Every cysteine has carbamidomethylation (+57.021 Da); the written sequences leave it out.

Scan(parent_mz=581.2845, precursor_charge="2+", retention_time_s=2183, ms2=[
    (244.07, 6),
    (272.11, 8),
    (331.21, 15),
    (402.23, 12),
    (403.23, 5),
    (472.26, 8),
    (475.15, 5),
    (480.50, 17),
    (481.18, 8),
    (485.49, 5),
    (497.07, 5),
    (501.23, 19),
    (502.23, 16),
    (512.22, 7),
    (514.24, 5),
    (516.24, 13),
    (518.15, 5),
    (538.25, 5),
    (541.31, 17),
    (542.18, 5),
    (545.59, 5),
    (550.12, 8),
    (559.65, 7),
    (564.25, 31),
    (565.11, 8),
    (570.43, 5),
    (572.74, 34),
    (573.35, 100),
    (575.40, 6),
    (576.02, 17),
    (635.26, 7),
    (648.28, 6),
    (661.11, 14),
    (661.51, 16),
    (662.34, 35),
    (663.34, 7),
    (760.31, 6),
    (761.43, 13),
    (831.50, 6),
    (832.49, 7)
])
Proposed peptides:
1) AMQAVSNEGVR 99%
Mods: none | Error: -5.5 ppm | Source protein: GS catalytic domain-containing protein (AB1Y20_014018, A0AB34II45) | Protein positions: 194-204 | Organism: Prymnesium parvum | Observed mass: 1160.554 Da
Annotation: 572.74 (parent-H2O++); 501.23 (b5); 480.50 (y9++); 661.51 (y6); 331.21 (b3 or y3); 402.23 (b4); 570.43 (b6-H2O)

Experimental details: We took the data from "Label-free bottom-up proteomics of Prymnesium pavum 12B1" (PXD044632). Sample organism: Prymnesium parvum. Sample details: strain: 12B1; material: lyophilized cell pellet; extract: tryptic peptides (urea/SDS lysate). The proteins underwent trypsin digestion. The instrument was Orbitrap Fusion, and the fragmentation method was CID. Fragment masses are of low resolution, good to about 0.5 m/z.